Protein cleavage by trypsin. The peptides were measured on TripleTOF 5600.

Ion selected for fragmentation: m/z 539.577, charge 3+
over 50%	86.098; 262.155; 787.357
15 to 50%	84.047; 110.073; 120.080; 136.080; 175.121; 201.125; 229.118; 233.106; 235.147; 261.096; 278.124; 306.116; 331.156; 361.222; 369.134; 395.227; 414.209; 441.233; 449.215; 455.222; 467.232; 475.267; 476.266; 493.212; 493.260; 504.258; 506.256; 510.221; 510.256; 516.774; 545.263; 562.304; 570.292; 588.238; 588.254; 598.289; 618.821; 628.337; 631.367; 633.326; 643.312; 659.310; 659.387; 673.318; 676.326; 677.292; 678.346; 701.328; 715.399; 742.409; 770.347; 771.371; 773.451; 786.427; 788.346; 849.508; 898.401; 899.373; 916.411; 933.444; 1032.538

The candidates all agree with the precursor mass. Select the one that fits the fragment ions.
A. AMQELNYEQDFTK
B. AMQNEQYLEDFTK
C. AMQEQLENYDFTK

C

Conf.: secure
Matched peaks: 86.098 [immonium L/I] | 120.080 [immonium F] | 395.227 [y3] | 510.256 [y4] | 588.238 [b5] | 673.318 [y5] | 701.328 [b6] | 770.347 [y6-NH3] | 787.357 [y6] | 898.401 [y7-H2O] | 899.373 [y7-NH3] | 916.411 [y7]